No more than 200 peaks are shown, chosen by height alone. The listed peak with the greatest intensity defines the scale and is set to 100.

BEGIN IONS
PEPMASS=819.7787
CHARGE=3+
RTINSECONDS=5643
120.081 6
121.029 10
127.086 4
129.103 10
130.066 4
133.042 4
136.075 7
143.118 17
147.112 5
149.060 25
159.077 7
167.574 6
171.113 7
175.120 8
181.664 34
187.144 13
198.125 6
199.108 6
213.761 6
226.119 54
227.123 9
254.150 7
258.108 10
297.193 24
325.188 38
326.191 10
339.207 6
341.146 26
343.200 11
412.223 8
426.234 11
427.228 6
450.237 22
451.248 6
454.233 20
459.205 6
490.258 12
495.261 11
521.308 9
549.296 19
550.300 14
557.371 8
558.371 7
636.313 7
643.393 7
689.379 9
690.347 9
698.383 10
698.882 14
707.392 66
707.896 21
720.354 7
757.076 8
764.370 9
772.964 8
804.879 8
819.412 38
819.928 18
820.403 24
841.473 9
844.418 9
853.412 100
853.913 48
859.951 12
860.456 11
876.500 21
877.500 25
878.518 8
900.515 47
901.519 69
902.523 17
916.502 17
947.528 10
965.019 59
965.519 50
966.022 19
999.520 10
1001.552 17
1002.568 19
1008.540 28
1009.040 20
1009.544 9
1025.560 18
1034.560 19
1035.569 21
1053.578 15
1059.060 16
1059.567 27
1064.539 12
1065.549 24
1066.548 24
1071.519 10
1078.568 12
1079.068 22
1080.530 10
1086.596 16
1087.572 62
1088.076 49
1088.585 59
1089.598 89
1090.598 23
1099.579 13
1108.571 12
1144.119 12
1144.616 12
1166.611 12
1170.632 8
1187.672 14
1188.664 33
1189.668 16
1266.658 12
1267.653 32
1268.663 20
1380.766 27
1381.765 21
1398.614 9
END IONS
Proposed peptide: GLLGTSPLSNHPLAGGSGPSAGAGLLR
Chance of being right: 0.90
Chemical formula: C106H177N33O34
Theoretical neutral mass: 2456.3136 Da
Precursor mass error: +0.3 ppm
Bonds covered: 11 of 26
Protein: PPE family immunomodulator PPE68 (PPE68, P9WHW9)
Location: 253-279
Species: Mycobacterium tuberculosis
Residues the ladder does not order: G1-L2, S9-H11, P12-L13, G15-L26
Annotation:
ion	m/z
y24++	1087.572
y21++	965.019
y24++ 2nd isotope	1088.585
y21++ isotope	965.519
y24++ isotope	1088.076
y22++	1008.540
b11-H2O	1059.567
y16	1380.766
y24-NH3++	1079.068
y16 isotope	1381.765
y22++ isotope	1009.040
y21++ 2nd isotope	966.022
a2	143.118
y20++	916.502
y23++	1059.060
y13	1099.579
y25++	1144.119
y25++ isotope	1144.616
y24-H2O++	1078.568
y19++	859.951
y19++ isotope	860.456
y22-H2O++	999.520
y22++ 2nd isotope	1009.544
y14	1170.632
internal PLSN	412.223
y1	175.120
b2	171.113
internal PLAG	339.207
Probable co-eluting peptide: AEGITMSAPYLSQLR (2+), giving b3 258.108, y7 876.500, y8 947.528, y9 1034.560, y11 1266.658

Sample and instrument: The sample originates from Mycobacterium tuberculosis H37Rv. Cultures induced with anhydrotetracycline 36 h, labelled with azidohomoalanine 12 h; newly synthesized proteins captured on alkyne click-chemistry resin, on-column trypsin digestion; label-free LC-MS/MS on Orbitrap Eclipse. Cleaved with trypsin. The instrument used was Orbitrap Eclipse.